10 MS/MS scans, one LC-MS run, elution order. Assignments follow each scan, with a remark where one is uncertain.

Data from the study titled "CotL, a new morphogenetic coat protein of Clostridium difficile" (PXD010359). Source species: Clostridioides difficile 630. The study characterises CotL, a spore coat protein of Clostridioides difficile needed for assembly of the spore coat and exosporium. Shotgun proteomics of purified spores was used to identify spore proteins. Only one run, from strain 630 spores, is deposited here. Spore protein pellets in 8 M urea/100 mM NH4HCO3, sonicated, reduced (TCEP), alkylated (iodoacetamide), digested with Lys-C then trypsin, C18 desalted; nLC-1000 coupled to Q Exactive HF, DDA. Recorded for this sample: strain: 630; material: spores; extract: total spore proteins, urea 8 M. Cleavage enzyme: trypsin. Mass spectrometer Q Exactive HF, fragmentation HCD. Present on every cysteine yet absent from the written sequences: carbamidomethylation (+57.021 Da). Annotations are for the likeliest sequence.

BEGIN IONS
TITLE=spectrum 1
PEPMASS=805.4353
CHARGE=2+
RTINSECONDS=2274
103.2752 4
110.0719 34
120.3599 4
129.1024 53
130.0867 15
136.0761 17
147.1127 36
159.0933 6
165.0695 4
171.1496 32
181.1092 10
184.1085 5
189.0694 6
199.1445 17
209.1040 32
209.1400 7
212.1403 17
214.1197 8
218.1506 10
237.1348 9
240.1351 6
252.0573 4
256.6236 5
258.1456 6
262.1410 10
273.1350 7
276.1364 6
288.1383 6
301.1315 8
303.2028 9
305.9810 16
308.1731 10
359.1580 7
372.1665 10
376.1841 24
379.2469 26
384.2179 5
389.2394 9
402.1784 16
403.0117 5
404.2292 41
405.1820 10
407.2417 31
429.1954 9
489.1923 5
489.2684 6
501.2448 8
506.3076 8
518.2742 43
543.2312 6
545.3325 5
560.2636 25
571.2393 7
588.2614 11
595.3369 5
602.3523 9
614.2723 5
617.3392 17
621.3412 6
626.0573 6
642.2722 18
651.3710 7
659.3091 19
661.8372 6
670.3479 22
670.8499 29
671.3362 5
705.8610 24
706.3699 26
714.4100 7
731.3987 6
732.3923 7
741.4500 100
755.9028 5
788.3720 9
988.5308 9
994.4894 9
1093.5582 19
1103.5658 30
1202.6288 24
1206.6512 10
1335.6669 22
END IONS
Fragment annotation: 147.1127: y1 | 262.1410: y2 | 376.1841: y3 | 489.2684: y4 | 602.3523: y5 | 731.3987: y6 | 988.5308: y8 | 1103.5658: y9 | 1202.6288: y10 | 670.3479: y11²⁺ | 705.8610: y12²⁺ | 199.1445: b2 | 407.2417: b4 | 506.3076: b5 | 621.3412: b6 | 617.3392: b11²⁺ | 129.1024: y1-H2O | 130.0867: y1-NH3 | 359.1580: y3-NH3 | 661.8372: y11-NH3²⁺ | 171.1496: a2 | 379.2469: a4 | 308.1731: int. VAH | 110.0719: immonium H | 670.8499: y11²⁺ iso1
Peptide matches:
* VVAHVDEKELLNDK selected as M+1 (0.99)
Chemical formula: C70H117N19O24
Bond coverage: 11 of 13
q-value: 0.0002
From protein: Hydrolase beta-lactamase-like (CD630_27420, Q183H6)
Taxon: Clostridioides difficile

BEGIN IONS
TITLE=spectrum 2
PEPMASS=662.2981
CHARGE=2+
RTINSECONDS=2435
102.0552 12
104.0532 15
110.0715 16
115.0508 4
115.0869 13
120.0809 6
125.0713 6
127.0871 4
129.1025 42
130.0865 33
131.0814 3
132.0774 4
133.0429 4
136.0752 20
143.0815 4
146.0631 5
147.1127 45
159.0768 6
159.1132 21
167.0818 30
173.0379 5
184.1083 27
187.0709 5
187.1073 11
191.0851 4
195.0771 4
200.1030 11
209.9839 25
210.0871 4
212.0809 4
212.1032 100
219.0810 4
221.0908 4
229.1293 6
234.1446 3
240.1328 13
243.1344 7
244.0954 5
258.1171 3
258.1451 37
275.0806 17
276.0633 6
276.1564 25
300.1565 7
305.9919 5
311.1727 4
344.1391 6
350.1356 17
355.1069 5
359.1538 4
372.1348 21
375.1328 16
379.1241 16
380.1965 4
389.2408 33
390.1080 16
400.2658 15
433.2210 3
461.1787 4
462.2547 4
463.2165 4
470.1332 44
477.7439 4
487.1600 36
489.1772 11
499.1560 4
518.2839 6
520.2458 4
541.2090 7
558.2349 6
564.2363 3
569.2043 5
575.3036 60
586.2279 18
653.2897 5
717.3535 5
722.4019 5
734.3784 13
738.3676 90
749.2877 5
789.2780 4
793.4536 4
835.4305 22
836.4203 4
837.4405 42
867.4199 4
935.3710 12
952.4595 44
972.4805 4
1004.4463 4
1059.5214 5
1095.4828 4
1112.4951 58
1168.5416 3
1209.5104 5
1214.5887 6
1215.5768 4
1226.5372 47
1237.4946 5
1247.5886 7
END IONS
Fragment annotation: 147.1127: y1 | 276.1564: y2 | 389.2408: y3 | 518.2839: y4 | 575.3036: y5 | 738.3676: y6 | 837.4405: y7 | 952.4595: y8 | 1112.4951: y9 | 1226.5372: y10 | 212.1032: b2 | 372.1348: b3 | 487.1600: b4 | 586.2279: b5 | 749.2877: b6 | 935.3710: b8 | 129.1025: y1-H2O | 130.0865: y1-NH3 | 258.1451: y2-H2O | 1095.4828: y9-NH3 | 1209.5104: y10-NH3 | 195.0771: b2-NH3 | 355.1069: b3-NH3 | 470.1332: b4-NH3 | 569.2043: b5-NH3 | 789.2780: b7-NH3 | 184.1083: a2 | 344.1391: a3 | 558.2349: a5 | 653.2897: parent-H2O²⁺ | 159.0768: int. GE-CO | 187.0709: int. GE | 221.0908: int. YG | 243.1344: int. EL | 275.0806: int. NC | 276.0633: int. CD | 300.1565: int. GEL | 350.1356: int. YGE | 375.1328: int. CDV | 390.1080: int. NCD | 463.2165: int. YGEL | 489.1772: int. NCDV | 102.0552: immonium E | 133.0429: immonium C(cam) | 136.0752: immonium Y
Peptide matches:
* PNCDVYGELEK (0.99)
Chemical formula: C56H86N14O21S
Bond coverage: 10 of 10
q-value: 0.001
From protein: 4-hydroxybutyrate dehydrogenase (4-hydroxybutanoate:NAD+ oxidoreductase) (4hbD, Q185L3)
Taxon: Clostridioides difficile

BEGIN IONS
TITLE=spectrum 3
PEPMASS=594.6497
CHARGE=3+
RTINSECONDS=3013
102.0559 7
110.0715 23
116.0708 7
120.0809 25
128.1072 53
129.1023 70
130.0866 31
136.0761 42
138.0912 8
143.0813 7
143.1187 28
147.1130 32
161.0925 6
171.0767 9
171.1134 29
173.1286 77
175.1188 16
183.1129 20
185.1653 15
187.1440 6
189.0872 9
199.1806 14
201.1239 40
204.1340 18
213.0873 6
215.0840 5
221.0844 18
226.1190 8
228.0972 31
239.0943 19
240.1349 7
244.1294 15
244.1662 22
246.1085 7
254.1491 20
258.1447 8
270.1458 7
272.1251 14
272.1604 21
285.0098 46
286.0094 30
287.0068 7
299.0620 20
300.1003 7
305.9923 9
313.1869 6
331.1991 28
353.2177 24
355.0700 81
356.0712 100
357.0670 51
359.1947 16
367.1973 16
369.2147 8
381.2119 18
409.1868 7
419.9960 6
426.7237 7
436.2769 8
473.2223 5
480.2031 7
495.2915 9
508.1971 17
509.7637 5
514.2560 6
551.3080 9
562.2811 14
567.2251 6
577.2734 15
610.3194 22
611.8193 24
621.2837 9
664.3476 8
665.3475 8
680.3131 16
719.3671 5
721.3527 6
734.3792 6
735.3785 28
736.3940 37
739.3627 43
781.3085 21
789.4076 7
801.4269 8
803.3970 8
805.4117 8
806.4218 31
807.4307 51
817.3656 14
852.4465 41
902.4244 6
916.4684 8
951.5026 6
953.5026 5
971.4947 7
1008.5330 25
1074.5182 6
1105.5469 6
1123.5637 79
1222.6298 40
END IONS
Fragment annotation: 147.1130: y1 | 204.1340: y2 | 367.1973: y3 | 495.2915: y4 | 610.3194: y5 | 739.3627: y6 | 852.4465: y7 | 426.7237: y7²⁺ | 1008.5330: y9 | 1123.5637: y10 | 562.2811: y10²⁺ | 1222.6298: y11 | 611.8193: y11²⁺ | 201.1239: b2 | 789.4076: b15²⁺ | 129.1023: y1-H2O | 130.0866: y1-NH3 | 721.3527: y6-H2O | 1105.5469: y10-H2O | 183.1129: b2-H2O | 270.1458: b3-H2O | 173.1286: a2 | 228.0972: int. STG-H2O | 246.1085: int. STG | 254.1491: int. TGI-H2O | 272.1251: int. VN[+0.9840]G | 272.1604: int. TGI | 359.1947: int. STGI | 102.0559: immonium E | 136.0761: immonium Y
Peptide matches:
* VTSTGIVN[+0.9840]GVIEDKYGK selected as M+1 (0.90)
Chemical formula: C78H129N19O28
Bond coverage: 11 of 16
From protein: Phosphatidylethanolamine-binding regulatory protein (CD630_31670, Q181V7)
Taxon: Clostridioides difficile

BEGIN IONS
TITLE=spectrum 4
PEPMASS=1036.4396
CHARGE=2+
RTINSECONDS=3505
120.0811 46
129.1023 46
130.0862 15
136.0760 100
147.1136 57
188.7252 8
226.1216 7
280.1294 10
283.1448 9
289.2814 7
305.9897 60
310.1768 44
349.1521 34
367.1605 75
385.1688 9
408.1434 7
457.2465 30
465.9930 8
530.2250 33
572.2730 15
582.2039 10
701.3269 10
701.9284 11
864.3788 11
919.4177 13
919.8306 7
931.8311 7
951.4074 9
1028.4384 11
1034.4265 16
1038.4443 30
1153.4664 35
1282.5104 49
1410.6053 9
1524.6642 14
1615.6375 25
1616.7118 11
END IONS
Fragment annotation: 147.1136: y1 | 310.1768: y2 | 457.2465: y3 | 572.2730: y4 | 701.3269: y5 | 864.3788: y6 | 951.4074: y7 | 1038.4443: y8 | 1153.4664: y9 | 1282.5104: y10 | 1410.6053: y11 | 1524.6642: y12 | 385.1688: b4 | 919.4177: b8 | 1034.4265: b9 | 1615.6375: b14 | 129.1023: y1-H2O | 130.0862: y1-NH3 | 280.1294: b3-H2O | 367.1605: b4-H2O | 530.2250: b5-H2O | 408.1434: int. YED | 120.0811: immonium F | 136.0760: immonium Y
Peptide matches:
* IN[-17.0265]SSYNKEDSSYEDFYK (0.70)
* none of these (0.30)

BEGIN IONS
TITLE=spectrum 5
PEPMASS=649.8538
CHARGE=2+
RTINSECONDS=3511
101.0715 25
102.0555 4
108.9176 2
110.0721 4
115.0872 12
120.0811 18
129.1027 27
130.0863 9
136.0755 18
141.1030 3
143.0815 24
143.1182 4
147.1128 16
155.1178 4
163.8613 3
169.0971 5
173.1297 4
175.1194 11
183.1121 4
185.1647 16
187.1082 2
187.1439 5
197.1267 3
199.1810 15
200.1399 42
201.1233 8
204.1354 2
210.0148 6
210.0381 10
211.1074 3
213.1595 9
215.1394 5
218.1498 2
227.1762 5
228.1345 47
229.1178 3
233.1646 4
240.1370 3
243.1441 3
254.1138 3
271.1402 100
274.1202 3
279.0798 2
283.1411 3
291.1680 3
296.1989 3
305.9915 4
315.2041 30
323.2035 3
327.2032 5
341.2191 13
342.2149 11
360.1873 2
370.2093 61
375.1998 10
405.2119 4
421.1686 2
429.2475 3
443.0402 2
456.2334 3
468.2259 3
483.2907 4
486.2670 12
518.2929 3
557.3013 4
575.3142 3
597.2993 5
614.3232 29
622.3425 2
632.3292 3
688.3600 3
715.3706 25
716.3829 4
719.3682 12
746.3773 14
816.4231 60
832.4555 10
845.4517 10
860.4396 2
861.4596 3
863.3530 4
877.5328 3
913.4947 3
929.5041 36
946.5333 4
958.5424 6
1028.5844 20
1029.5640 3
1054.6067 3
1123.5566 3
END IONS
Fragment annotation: 147.1128: y1 | 218.1498: y2 | 315.2041: y3 | 429.2475: y4 | 486.2670: y5 | 557.3013: y6 | 614.3232: y7 | 715.3706: y8 | 816.4231: y9 | 929.5041: y10 | 1028.5844: y11 | 143.0815: b1 | 271.1402: b2 | 370.2093: b3 | 483.2907: b4 | 129.1027: y1-H2O | 130.0863: y1-NH3 | 200.1399: y2-H2O | 201.1233: y2-NH3 | 597.2993: y7-NH3 | 254.1138: b2-NH3 | 115.0872: a1 | 243.1441: a2 | 342.2149: a3 | 141.1030: int. PA-CO | 169.0971: int. PA | 185.1647: int. VI-CO | 187.1439: int. IT-CO | 197.1267: int. IT-H2O | 213.1595: int. VI | 215.1394: int. IT | 228.1345: int. QV | 283.1411: int. NPA | 341.2191: int. QVI | 101.0715: immonium Q
Peptide matches:
* [+43.0058]-VQVITTGAGNPAK (0.90)
Chemical formula: C55H95N17O19
Bond coverage: 12 of 12
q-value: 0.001
From protein: Probable nitronate monooxygenase (fabK, Q18B39)
Taxon: Clostridioides difficile

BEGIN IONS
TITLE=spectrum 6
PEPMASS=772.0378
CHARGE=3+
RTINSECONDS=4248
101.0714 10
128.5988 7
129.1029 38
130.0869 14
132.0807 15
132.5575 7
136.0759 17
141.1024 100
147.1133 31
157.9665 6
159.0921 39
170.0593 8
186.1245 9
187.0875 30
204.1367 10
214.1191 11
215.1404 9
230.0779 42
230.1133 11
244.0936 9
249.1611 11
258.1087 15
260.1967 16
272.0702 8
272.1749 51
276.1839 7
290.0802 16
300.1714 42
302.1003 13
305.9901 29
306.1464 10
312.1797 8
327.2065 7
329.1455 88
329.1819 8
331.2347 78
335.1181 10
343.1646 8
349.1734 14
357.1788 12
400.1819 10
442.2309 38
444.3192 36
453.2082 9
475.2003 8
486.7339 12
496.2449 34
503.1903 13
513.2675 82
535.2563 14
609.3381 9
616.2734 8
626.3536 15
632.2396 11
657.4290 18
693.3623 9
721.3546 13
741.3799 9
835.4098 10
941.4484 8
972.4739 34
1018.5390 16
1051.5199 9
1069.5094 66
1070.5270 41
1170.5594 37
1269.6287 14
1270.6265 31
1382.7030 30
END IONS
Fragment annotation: 147.1133: y1 | 349.1734: y3 | 721.3546: y6 | 486.7339: y8²⁺ | 1069.5094: y9 | 535.2563: y9²⁺ | 1170.5594: y10 | 1269.6287: y11 | 1382.7030: y12 | 300.1714: b2 | 129.1029: y1-H2O | 130.0869: y1-NH3 | 272.1749: a2 | 327.2065: int. NVI | 343.1646: int. ENV | 503.1903: int. CENV | 159.0921: immonium W | 1270.6265: y11 iso1
Peptide matches:
* LWECENVIVTPHNSWVSDK selected as M+1 (0.98)
Chemical formula: C103H153N27O32S
Bond coverage: 9 of 18
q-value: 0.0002
From protein: D-isomer specific 2-hydroxyacid dehydrogenase (CD630_33100, Q180F5)
Taxon: Clostridioides difficile

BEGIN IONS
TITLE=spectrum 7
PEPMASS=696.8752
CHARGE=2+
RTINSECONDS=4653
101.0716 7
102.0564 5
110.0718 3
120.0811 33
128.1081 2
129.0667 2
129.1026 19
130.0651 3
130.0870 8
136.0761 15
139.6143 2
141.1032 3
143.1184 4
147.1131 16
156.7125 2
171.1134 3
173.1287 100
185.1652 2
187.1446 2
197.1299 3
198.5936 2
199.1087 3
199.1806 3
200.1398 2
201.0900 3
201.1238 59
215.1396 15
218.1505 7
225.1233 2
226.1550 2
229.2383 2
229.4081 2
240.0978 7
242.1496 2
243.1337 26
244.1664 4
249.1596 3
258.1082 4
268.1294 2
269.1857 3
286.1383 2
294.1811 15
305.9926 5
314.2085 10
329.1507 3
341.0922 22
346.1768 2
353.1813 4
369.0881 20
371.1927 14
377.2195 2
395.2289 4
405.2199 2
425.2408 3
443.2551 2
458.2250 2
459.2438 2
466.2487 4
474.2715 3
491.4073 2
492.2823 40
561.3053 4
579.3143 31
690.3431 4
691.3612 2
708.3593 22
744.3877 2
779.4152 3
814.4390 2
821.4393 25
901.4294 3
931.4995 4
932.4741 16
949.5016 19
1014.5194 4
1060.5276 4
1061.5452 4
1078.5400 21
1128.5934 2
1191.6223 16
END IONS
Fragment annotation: 147.1131: y1 | 294.1811: y2 | 395.2289: y3 | 492.2823: y4 | 579.3143: y5 | 708.3593: y6 | 821.4393: y7 | 949.5016: y8 | 1078.5400: y9 | 1191.6223: y10 | 201.1238: b2 | 314.2085: b3 | 443.2551: b4 | 129.1026: y1-H2O | 130.0870: y1-NH3 | 377.2195: y3-H2O | 474.2715: y4-H2O | 561.3053: y5-H2O | 690.3431: y6-H2O | 931.4995: y8-H2O | 932.4741: y8-NH3 | 466.2487: y8-H2O²⁺ | 1060.5276: y9-H2O | 425.2408: b4-H2O | 173.1287: a2 | 171.1134: int. PT-CO | 199.1087: int. PT | 215.1396: int. LE-CO | 225.1233: int. LE-H2O | 240.0978: int. EQ-H2O | 242.1496: int. QL | 243.1337: int. LE | 258.1082: int. EQ | 268.1294: int. SPT-H2O | 286.1383: int. SPT | 346.1768: int. PTF | 353.1813: int. LEQ-H2O | 371.1927: int. LEQ | 458.2250: int. QLES | 101.0716: immonium Q | 102.0564: immonium E | 120.0811: immonium F
Peptide matches:
* SILEQLESPTFK selected as M+1 (0.99)
Chemical formula: C63H102N14O21
Bond coverage: 10 of 11
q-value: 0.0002
From protein: Transcriptional regulator, RpiR family (CD630_22350, Q185B1)
Taxon: Clostridioides difficile

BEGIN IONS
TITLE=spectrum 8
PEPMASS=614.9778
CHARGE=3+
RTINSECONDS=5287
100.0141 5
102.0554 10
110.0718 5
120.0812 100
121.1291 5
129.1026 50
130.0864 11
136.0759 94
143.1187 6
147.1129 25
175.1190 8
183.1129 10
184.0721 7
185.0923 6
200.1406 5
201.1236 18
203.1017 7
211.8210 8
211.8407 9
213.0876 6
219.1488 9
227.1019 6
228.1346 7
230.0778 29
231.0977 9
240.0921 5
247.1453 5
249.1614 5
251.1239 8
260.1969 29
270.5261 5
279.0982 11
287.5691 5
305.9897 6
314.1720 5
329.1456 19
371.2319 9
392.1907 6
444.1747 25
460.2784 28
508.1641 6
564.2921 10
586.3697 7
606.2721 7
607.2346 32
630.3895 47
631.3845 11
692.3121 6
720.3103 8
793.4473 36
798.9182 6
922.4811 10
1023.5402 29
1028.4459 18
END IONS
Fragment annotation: 147.1129: y1 | 260.1969: y2 | 460.2784: y4 | 630.3895: y6 | 793.4473: y7 | 922.4811: y8 | 1023.5402: y9 | 230.0778: b2 | 329.1456: b3 | 444.1747: b4 | 607.2346: b5 | 720.3103: b6 | 129.1026: y1-H2O | 130.0864: y1-NH3 | 371.2319: y3-H2O | 183.1129: int. VT-H2O | 201.1236: int. VT | 203.1017: int. TE-CO | 213.0876: int. TE-H2O | 231.0977: int. TE | 279.0982: int. DY | 314.1720: int. IAE | 102.0554: immonium E | 136.0759: immonium Y
Peptide matches:
* NDVDYIVTEYGIAELK selected as M+1 (0.99)
Chemical formula: C83H128N18O29
Bond coverage: 12 of 15
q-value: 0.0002
From protein: 4-hydroxybutyrate CoA transferase (cat2, Q185L2)
Taxon: Clostridioides difficile

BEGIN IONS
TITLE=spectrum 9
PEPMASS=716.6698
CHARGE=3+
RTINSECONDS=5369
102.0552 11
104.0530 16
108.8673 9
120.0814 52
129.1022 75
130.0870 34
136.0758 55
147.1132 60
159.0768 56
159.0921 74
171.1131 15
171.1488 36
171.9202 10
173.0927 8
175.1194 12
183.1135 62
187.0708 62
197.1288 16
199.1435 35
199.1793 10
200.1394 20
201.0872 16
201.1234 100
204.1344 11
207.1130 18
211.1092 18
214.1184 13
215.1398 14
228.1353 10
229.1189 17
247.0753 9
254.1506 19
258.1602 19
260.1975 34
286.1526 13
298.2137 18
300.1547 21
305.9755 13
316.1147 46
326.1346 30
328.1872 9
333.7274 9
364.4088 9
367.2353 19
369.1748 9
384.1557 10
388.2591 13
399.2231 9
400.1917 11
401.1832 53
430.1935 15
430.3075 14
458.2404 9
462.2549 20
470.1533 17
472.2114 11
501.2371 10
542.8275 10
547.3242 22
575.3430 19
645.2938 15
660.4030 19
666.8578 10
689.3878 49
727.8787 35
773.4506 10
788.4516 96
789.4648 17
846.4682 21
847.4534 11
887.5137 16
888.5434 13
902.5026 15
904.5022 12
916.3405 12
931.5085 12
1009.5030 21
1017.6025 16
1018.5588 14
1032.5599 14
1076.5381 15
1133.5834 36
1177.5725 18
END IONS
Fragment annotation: 147.1132: y1 | 260.1975: y2 | 462.2549: y4 | 575.3430: y5 | 689.3878: y6 | 788.4516: y7 | 887.5137: y8 | 1018.5588: y9 | 1133.5834: y10 | 187.0708: b2 | 300.1547: b3 | 916.3405: b9 | 129.1022: y1-H2O | 130.0870: y1-NH3 | 159.0768: a2 | 316.1147: int. ADE | 430.1935: int. NISD | 102.0552: immonium E | 104.0530: immonium M
Peptide matches:
* DAIEN[+0.9840]GADEVDMVVNISDIK (0.90)
Chemical formula: C89H146N22O37S
Bond coverage: 12 of 19
From protein: Deoxyribose-phosphate aldolase (deoC, Q18C22)
Taxon: Clostridioides difficile

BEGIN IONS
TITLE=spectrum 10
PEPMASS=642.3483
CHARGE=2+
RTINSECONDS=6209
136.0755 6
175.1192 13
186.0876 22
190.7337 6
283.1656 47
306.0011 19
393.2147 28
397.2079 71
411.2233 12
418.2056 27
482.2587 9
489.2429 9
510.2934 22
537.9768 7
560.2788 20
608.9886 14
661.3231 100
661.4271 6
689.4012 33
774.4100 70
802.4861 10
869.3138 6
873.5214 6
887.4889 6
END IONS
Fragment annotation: no assignments
Peptide matches: unassigned